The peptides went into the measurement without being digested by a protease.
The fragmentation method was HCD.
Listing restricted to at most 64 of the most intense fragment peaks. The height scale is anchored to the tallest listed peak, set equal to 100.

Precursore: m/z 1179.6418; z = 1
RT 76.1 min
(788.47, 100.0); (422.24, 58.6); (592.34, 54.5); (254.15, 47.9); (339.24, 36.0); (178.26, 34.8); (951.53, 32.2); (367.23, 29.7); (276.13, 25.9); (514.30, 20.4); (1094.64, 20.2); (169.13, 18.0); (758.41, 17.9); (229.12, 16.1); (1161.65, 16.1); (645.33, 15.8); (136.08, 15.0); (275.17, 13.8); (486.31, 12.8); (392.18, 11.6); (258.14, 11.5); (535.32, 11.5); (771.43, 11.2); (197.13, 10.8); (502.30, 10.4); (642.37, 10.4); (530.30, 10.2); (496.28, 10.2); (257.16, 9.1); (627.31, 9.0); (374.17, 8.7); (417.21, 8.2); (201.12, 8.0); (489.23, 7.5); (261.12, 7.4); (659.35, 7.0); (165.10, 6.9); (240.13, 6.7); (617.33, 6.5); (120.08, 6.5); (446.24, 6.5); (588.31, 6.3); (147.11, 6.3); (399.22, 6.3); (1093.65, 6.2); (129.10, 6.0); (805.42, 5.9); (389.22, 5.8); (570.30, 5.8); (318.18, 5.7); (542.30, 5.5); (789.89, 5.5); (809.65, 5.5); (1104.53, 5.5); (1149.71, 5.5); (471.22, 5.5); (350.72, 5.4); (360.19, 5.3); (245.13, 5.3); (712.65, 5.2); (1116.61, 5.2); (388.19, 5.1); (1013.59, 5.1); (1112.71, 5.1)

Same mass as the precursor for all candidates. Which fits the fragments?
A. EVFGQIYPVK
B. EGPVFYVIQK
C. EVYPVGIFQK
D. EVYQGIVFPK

EVYPVGIFQK, candidate C. Matched b and y ion counts: 3 for A, 2 for B, 12 for C and 5 for D.

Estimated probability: 0.99
Fragment assignments: 120.08 is imm. F; 129.10 is y1-H2O; 136.08 is imm. Y; 147.11 is y1; 169.13 is internal PV-CO; 197.13 is internal PV; 201.12 is a2; 229.12 is b2; 254.15 is internal PVG; 257.16 is y2-H2O; 261.12 is internal YP; 275.17 is y2; 276.13 is internal FQ; 318.18 is internal GIF; 360.19 is internal VYP; 367.23 is internal PVGI; 389.22 is internal IFQ; 392.18 is b3; 417.21 is internal YPVG; 422.24 is y3; 446.24 is internal GIFQ; 489.23 is b4; 514.30 is internal PVGIF; 535.32 is y4; 592.34 is y5; 617.33 is a6; 627.31 is b6-H2O; 645.33 is b6; 758.41 is b7; 771.43 is y7-NH3; 788.47 is y7; 951.53 is y8